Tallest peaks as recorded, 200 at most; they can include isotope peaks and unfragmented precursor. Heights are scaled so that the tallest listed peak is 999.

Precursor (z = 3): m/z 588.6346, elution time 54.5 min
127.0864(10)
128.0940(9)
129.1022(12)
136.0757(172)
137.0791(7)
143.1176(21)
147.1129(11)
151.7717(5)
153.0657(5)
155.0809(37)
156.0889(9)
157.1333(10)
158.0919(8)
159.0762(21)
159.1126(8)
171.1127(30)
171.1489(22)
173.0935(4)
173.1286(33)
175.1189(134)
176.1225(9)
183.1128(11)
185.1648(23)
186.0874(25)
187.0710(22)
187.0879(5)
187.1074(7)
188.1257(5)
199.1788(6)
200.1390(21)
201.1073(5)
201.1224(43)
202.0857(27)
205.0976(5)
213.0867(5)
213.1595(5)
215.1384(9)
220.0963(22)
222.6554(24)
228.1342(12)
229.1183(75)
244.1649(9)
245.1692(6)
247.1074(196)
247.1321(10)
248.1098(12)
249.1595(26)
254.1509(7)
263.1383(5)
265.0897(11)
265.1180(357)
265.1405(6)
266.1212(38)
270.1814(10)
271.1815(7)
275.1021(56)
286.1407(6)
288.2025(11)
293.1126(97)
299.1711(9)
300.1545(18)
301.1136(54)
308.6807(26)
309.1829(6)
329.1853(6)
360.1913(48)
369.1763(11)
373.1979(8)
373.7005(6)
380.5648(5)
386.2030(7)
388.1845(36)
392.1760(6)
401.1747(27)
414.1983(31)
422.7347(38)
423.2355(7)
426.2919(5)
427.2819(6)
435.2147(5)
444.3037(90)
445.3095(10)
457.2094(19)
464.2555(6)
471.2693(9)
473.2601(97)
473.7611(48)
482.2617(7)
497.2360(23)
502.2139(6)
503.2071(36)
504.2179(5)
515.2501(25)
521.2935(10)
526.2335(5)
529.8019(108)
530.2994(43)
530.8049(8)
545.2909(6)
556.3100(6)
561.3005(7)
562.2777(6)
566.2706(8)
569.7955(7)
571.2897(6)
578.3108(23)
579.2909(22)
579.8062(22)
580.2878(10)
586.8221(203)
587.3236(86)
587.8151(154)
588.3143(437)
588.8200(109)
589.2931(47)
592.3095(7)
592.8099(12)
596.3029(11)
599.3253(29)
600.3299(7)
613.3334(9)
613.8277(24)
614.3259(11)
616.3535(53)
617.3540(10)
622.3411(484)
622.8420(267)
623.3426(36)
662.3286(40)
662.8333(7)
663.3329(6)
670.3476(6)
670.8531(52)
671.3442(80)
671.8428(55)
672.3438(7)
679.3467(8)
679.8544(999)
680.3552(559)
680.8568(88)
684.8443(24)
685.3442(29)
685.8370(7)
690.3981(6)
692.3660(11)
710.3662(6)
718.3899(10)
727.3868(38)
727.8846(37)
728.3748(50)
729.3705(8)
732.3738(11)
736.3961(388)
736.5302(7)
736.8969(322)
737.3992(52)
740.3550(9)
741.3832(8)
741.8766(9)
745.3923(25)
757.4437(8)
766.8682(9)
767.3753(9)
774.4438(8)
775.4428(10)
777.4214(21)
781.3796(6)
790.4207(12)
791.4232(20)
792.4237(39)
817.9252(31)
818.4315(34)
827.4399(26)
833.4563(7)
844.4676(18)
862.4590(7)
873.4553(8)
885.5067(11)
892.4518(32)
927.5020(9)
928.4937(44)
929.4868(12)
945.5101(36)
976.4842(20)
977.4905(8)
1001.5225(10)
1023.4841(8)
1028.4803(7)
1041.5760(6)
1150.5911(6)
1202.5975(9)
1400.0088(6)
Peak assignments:
175.12: y1
444.30: y3
222.66: y3++
616.35: y5
308.68: y5++
745.39: y6
373.20: y6++
844.47: y7
422.73: y7++
945.51: y8
473.26: y8++
529.80: y9++
586.82: y10++
622.34: y11++
679.85: y12++
736.40: y13++
817.93: y14++
293.11: b2
158.09: y1-NH3
426.29: y3-H2O
427.28: y3-NH3
599.33: y5-NH3
727.39: y6-H2O
728.37: y6-NH3
827.44: y7-NH3
927.50: y8-H2O
464.26: y8-H2O++
1041.58: y9-NH3
578.31: y10-NH3++
613.33: y11-H2O++
613.83: y11-NH3++
670.85: y12-H2O++
671.34: y12-NH3++
275.10: b2-H2O
388.18: b3-H2O
265.12: a2
159.08: int DA-CO
173.13: int TV-CO
183.11: int TV-H2O
186.09: int AN
187.07: int DA
200.14: int NL-CO
201.12: int TV
215.14: int LT
228.13: int NL
229.12: int ID
286.14: int VEG
299.17: int ANL
300.15: int IDA
301.11: int DAN
414.20: int IDAN
136.08: imm(Y)
137.08: imm(Y) iso1
176.12: y1 iso1
266.12: a2 iso1
309.18: y5++ iso1
373.70: y6++ iso1
423.24: y7++ iso1
445.31: y3 iso1
473.76: y8++ iso1
530.30: y9++ iso1
530.80: y9++ iso2
587.32: y10++ iso1
600.33: y5-NH3 iso1
614.33: y11-NH3++ iso1
617.35: y5 iso1
622.84: y11++ iso1
623.34: y11++ iso2
671.84: y12-NH3++ iso1
672.34: y12-NH3++ iso2
680.36: y12++ iso1
680.86: y12++ iso2
736.90: y13++ iso1
737.40: y13++ iso2
818.43: y14++ iso1
Call: EYIDANLTVEGDLRR - firm, 99%
Elemental formula: C75H122N22O27; Intensity explained: 72%; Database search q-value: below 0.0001; Protein match: Small ribosomal subunit protein uS13 (rpsM, A1B050); Protein positions: 58-72; Organism: Paracoccus denitrificans; Order not shown by the fragments: G11-D12, L13-R14

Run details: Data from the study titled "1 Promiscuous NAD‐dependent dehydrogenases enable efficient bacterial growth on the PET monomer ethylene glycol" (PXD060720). Sample origin: Paracoccus denitrificans SD1. Enzyme used for proteolysis: trypsin. How were the spectra acquired? On Orbitrap Exploris 480, using HCD.